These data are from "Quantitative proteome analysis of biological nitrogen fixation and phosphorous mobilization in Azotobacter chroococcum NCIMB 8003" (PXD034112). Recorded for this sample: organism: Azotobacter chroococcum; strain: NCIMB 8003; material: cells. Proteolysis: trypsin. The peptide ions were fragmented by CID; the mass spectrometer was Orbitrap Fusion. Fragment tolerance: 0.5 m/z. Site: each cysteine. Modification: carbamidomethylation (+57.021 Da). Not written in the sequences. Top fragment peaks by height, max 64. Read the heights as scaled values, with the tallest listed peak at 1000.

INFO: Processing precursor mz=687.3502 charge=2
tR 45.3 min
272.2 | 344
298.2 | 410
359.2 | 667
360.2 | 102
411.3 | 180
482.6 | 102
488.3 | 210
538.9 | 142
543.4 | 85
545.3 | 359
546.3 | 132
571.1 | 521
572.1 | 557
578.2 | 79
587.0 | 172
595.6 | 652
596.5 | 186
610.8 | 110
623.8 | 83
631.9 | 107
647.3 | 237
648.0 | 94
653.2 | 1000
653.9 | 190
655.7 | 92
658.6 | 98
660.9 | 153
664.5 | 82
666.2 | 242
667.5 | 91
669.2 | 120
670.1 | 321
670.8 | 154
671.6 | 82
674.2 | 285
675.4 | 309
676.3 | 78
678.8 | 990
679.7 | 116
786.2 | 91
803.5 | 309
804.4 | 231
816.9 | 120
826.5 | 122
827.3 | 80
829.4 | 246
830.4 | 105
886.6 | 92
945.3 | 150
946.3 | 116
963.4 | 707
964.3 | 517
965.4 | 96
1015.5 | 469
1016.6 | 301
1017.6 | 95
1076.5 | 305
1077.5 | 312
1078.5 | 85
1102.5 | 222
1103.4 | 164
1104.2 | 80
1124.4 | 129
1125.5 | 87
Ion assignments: 272.2 (y2), 298.2 (b3), 359.2 (y3), 360.2 (y3 13C), 411.3 (b4), 488.3 (y4), 538.9 (y9(2+)), 543.4 (a5), 545.3 (y5), 546.3 (y5 13C), 595.6 (y10(2+)), 674.2 (y6), 803.5 (y7), 829.4 (b7), 830.4 (b7 13C), 886.6 (b8), 963.4 (y8), 964.3 (y8 13C), 1015.5 (b9), 1016.6 (b9 13C), 1076.5 (y9), 1102.5 (b10), 1103.4 (b10 13C)
Ranked matches:
1) AILLCEEGESPR (99%)
Modified residues: only the fixed ones | Matched intensity: 46% | Backbone bonds with an ion: 9 of 11 | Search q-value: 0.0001 | Precursor neutral mass: 1372.686 Da | Residues whose order the peaks leave open: A1-I2, P11-R12